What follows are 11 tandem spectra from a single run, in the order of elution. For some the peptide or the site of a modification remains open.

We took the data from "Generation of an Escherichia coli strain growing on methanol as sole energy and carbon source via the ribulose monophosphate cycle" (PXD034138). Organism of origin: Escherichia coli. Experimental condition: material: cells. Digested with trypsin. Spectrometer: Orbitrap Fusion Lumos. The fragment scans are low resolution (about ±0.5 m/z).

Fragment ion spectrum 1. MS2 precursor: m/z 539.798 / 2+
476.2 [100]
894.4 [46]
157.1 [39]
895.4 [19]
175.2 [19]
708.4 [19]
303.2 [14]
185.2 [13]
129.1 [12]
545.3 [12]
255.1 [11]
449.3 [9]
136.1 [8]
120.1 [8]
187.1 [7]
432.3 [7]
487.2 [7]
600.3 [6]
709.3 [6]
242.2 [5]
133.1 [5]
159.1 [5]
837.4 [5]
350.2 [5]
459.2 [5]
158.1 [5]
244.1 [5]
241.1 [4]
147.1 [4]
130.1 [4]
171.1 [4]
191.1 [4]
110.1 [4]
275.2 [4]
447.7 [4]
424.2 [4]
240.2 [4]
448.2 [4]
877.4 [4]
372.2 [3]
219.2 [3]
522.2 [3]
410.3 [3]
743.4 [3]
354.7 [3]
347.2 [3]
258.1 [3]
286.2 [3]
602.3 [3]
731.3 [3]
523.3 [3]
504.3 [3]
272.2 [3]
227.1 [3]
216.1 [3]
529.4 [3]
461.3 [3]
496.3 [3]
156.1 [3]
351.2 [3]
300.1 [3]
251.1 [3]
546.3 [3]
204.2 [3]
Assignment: ALGEYLEKR, probability 0.99
Matched peaks:
- y1, 175.2
- y2, 303.2
- y3, 432.3
- y4, 545.3
- y5, 708.4
- y6, 837.4
- y7, 894.4
- b2, 185.2
- b3, 242.2
- y2-NH3, 286.2
- a2 or y1-H2O, 157.1
- Y immonium, 136.1
- y4+i, 546.3
- y5+i, 709.3
- y7+i, 895.4

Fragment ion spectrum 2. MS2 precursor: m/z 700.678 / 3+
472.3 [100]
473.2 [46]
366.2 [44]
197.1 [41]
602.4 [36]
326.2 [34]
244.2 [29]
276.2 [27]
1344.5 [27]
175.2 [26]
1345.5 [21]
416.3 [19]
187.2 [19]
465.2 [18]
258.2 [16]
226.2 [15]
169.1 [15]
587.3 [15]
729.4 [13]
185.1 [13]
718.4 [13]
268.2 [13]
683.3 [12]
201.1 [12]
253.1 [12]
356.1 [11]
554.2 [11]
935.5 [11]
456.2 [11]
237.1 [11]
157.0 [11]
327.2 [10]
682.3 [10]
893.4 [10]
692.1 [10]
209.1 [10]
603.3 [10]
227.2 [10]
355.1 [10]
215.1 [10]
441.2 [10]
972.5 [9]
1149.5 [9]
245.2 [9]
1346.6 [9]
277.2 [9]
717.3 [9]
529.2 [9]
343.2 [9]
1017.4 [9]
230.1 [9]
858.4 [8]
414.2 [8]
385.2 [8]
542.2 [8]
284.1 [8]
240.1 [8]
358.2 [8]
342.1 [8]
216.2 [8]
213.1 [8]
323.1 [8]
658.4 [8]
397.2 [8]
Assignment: LTAINDKPTEGNEDEALNR, probability 0.90
Matched peaks:
- y1, 175.2
- y4²⁺, 237.1
- y5, 602.4
- y6, 717.3
- y9, 1017.4
- y12, 1344.5
- b2, 215.1
- b10²⁺, 542.2
- y1-H2O, 157.0
- y3-NH3, 385.2
- y4-NH3, 456.2
- b2-H2O, 197.1
- b3-H2O, 268.2
- b13-H2O²⁺, 683.3
- a2, 187.2
- a3, 258.2
- y5+i, 603.3
- y12+i, 1345.5

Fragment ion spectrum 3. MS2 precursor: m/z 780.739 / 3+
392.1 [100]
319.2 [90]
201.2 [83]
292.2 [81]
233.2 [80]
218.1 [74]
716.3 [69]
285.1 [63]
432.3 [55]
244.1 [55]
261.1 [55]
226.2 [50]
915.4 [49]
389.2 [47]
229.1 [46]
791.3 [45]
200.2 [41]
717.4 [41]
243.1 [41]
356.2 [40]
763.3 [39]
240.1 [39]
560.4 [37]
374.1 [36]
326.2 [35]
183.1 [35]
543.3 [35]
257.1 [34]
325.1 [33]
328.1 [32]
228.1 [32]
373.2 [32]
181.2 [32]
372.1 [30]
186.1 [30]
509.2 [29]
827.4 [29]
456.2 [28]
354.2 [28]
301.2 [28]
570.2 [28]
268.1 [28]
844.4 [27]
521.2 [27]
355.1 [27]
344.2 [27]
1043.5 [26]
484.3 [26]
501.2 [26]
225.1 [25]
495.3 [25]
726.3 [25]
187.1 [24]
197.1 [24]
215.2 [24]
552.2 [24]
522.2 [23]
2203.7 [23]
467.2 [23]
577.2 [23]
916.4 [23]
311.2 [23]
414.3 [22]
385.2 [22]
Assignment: MPYKGSVENGAYKAQGVQLTAK, probability 0.99
Matched peaks:
- y2, 218.1
- y3, 319.2
- y4, 432.3
- y5, 560.4
- y7, 716.3
- y8, 844.4
- y9, 915.4
- y10, 1043.5
- b2, 229.1
- b3, 392.1
- b5, 577.2
- b7, 763.3
- y2-H2O, 200.2
- y3-H2O, 301.2
- y4-H2O, 414.3
- y5-NH3, 543.3
- y8-NH3, 827.4
- b3-H2O, 374.1
- a2, 201.2
- b21-H2O³⁺ or b21-NH3³⁺, 726.3
- y7+i, 717.4
- y9+i, 916.4

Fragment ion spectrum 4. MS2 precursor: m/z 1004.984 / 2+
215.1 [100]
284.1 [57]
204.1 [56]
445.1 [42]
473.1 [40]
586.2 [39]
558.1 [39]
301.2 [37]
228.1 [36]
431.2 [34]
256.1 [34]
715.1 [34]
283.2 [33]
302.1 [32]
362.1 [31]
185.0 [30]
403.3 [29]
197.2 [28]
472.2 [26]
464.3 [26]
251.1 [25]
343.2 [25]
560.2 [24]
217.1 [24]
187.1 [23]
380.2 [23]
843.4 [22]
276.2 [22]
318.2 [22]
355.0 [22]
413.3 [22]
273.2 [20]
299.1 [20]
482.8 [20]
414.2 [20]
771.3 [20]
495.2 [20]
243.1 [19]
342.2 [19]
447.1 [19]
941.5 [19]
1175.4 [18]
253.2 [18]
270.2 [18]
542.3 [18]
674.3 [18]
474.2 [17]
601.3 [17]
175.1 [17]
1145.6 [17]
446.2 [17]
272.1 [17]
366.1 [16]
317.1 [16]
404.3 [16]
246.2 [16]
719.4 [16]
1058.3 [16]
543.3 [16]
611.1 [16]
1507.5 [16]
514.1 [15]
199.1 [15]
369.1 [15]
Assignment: VDSASEFKGYDHLELNGK, probability 0.90
Matched peaks:
- y2, 204.1
- y3, 318.2
- y4, 431.2
- y5, 560.2
- y10, 1145.6
- b2, 215.1
- y4-H2O, 413.3
- y5-H2O, 542.3
- b2-H2O, 197.2
- b3-H2O, 284.1
- a2 or y2-NH3, 187.1

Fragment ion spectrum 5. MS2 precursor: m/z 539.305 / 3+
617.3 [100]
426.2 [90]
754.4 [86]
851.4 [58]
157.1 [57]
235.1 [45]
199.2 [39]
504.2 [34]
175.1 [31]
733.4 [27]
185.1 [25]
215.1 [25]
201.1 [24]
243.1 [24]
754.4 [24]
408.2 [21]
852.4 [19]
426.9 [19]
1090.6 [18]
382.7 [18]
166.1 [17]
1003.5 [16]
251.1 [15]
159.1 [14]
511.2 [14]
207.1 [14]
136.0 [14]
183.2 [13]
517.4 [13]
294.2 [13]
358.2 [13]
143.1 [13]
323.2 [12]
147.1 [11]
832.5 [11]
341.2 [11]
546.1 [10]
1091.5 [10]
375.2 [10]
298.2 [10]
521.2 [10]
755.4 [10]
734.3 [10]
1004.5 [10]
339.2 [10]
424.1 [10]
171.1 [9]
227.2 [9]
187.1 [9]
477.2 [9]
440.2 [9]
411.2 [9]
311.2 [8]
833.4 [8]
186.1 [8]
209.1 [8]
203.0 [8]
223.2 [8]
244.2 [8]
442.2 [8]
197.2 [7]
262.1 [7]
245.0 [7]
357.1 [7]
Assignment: ALLEVSGNVTDKTLR, probability 0.99
Matched peaks:
- y1, 175.1
- y4, 517.4
- y6, 733.4
- y7, 832.5
- y9, 1003.5
- y10, 1090.6
- y10²⁺, 546.1
- b2, 185.1
- b3, 298.2
- b9²⁺, 442.2
- a2 or y1-H2O, 157.1
- y6+i, 734.3
- y9+i, 1004.5
- y10+i, 1091.5

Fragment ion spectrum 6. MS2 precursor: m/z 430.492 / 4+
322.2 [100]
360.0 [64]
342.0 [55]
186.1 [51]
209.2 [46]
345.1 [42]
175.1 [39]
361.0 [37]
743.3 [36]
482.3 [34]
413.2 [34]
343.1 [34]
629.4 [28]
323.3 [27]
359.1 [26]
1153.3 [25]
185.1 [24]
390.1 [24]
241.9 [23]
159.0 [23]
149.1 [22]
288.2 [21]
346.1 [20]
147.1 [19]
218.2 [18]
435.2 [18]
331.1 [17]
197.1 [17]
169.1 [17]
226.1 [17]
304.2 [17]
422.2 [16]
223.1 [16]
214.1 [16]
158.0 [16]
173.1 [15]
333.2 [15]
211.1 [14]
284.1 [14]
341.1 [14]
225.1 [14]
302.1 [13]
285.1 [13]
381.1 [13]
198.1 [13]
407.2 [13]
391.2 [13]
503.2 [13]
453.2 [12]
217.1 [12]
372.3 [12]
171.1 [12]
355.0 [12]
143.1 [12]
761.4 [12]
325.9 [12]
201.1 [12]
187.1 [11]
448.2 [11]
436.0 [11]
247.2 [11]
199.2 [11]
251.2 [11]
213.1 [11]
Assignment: LAHILSGANVNFHGLR, probability 0.99
Matched peaks:
- y1, 175.1
- y2, 288.2
- y3, 345.1
- y3²⁺, 173.1
- y4, 482.3
- y4²⁺, 241.9
- y5, 629.4
- y6, 743.3
- y6²⁺, 372.3
- b2, 185.1
- b3, 322.2
- b4, 435.2
- b4²⁺, 218.2
- b3-H2O, 304.2

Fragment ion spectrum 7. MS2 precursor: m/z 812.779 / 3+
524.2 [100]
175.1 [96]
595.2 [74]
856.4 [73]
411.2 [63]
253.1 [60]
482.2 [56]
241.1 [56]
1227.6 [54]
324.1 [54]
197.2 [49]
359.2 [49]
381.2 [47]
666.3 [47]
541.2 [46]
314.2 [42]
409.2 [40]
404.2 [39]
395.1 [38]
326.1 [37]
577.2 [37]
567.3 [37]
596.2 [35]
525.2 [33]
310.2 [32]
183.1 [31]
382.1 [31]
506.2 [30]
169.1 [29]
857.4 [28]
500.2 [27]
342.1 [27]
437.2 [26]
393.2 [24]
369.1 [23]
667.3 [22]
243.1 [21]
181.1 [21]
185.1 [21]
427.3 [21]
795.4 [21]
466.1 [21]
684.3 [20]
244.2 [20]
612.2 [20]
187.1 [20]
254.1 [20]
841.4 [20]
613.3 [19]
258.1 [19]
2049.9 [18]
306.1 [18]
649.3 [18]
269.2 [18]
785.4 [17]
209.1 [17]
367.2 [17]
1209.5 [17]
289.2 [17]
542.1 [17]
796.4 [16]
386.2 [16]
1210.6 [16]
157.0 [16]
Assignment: TRLEIATVPLDSGARPTLGEPSR, probability 0.99
Matched peaks:
- y1, 175.1
- y3, 359.2
- y8, 856.4
- y11³⁺, 381.2
- y12, 1227.6
- b2, 258.1
- b4, 500.2
- b6, 684.3
- b7, 785.4
- b7²⁺, 393.2
- b11, 1209.5
- b12²⁺, 649.3
- y1-H2O, 157.0
- y3-NH3, 342.1
- b2-NH3, 241.1
- b6-H2O, 666.3
- b6-H2O+i, 667.3
- y8+i, 857.4
- b11+i, 1210.6

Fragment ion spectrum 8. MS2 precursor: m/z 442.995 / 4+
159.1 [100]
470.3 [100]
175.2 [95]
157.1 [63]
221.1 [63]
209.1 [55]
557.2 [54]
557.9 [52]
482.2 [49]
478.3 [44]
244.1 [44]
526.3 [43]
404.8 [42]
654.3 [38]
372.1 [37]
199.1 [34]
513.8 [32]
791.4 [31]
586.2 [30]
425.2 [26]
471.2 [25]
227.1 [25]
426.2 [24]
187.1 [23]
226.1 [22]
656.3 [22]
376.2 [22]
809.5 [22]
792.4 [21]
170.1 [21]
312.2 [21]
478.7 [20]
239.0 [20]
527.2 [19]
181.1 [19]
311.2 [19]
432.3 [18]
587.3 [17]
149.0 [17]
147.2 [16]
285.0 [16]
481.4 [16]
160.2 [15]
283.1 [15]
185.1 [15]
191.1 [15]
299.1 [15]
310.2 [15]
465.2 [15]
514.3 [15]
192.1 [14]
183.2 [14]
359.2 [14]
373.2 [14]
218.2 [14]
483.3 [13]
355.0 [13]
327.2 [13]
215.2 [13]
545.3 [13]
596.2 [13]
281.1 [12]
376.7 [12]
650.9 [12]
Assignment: RSPEWSAFGIRPPLR, probability 0.99
Matched peaks:
- y1, 175.2
- y4, 482.2
- y7²⁺, 404.8
- y8²⁺, 478.3
- y9²⁺, 513.8
- b2, 244.1
- b4, 470.3
- b5, 656.3
- b8²⁺, 481.4
- y1-H2O, 157.1
- b2-H2O, 226.1
- y10³⁺ or b6²⁺, 372.1
- W immonium, 159.1
- b4+i, 471.2
- y4+i, 483.3

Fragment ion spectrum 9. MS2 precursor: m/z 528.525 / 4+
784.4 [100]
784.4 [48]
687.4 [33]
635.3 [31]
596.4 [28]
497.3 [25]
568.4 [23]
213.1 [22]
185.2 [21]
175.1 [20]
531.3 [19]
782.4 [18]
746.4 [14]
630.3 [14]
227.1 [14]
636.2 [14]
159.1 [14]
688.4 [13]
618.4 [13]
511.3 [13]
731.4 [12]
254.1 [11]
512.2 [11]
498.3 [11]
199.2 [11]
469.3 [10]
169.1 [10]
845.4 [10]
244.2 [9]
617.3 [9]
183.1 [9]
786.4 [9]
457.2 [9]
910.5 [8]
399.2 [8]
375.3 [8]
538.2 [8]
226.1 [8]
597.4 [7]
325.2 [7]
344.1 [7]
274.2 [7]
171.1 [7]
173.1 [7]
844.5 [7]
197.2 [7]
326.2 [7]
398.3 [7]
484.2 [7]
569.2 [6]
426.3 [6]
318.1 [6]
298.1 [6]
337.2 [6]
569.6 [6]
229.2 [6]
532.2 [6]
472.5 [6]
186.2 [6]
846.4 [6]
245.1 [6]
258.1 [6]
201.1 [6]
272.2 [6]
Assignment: RGVLAVM[Oxidation]PDMDKFPYTVR, probability 0.70; or RGVLAVMPDM[Oxidation]DKFPYTVR, probability 0.30
Matched peaks for the first candidate:
- y1, 175.1
- y2, 274.2
- y3, 375.3
- y4, 538.2
- y5, 635.3
- y5²⁺, 318.1
- y6, 782.4
- y7, 910.5
- y11³⁺, 457.2
- b4, 426.3
- b5, 497.3
- b6, 596.4
- y5-H2O, 617.3
- y5-NH3, 618.4
- b2-NH3, 197.2
- a4, 398.3
- a6, 568.4
- a5 or b9-H2O²⁺, 469.3
- b5+i, 498.3
- b6+i, 597.4

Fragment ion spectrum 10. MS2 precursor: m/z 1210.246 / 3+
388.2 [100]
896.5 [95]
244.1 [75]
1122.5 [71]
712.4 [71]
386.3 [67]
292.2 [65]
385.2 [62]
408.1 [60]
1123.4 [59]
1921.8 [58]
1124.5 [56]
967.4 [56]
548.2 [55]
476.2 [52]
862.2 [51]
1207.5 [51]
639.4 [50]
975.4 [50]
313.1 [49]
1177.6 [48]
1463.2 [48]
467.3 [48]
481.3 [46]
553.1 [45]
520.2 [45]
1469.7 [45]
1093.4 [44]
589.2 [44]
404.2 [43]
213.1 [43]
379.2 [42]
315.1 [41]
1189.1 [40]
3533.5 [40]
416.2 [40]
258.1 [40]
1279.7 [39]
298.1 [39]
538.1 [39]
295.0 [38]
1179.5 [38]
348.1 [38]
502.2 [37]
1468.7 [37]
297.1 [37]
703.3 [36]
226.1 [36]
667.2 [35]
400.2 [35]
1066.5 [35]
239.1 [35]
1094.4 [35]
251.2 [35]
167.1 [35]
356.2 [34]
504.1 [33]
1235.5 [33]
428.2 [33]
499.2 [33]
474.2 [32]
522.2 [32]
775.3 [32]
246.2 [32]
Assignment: NNRYPGC[Carbamidomethyl]LFIAAC[Carbamidomethyl]TFYPDPGHPIHQLADQQK, probability 0.90
Matched peaks:
- y5, 589.2
- y5²⁺, 295.0
- y8, 967.4
- y10, 1177.6
- y13, 1468.7
- y20³⁺, 775.3
- b4, 548.2
- b7, 862.2
- b8, 975.4
- b9, 1122.5
- b10, 1235.5
- y2-NH3, 258.1
- b3 or y3-H2O, 385.2
- b9+i, 1123.4

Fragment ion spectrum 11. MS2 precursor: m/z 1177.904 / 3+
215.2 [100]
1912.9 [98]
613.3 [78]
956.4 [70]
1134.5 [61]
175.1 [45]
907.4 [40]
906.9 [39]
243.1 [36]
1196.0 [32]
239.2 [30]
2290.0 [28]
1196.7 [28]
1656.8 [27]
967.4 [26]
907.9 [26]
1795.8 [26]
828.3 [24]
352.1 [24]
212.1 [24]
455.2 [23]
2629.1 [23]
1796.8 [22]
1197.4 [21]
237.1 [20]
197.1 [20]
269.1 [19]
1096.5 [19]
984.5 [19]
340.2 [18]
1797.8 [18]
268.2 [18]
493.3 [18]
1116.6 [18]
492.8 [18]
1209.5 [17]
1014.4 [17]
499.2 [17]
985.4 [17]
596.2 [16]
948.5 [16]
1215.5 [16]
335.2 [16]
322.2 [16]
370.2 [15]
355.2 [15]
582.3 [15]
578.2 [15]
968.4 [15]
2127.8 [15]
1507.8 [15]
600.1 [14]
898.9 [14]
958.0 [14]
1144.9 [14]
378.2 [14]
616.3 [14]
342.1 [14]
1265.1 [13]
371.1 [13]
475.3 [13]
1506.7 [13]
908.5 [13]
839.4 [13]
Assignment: EIYPNGTETHTYVDVPGLSTMLEGASRPGHFR, probability 0.90
Matched peaks:
- y1, 175.1
- y2, 322.2
- y5, 613.3
- y9, 984.5
- y9²⁺, 492.8
- y17²⁺, 907.4
- y18²⁺, 956.4
- y19²⁺, 1014.4
- y22²⁺, 1196.0
- b2, 243.1
- y4-NH3, 499.2
- y5-NH3, 596.2
- y7-NH3, 839.4
- y9-NH3, 967.4
- y10-NH3, 1096.5
- y11-NH3, 1209.5
- y17-NH3, 1795.8
- b5-NH3, 600.1
- a2, 215.2
- a3, 378.2
- a4, 475.3
- a11, 1215.5
- y28-NH3²⁺ or y28-H2O²⁺, 1506.7
- y9-NH3+i, 968.4
- y17-NH3+i, 1796.8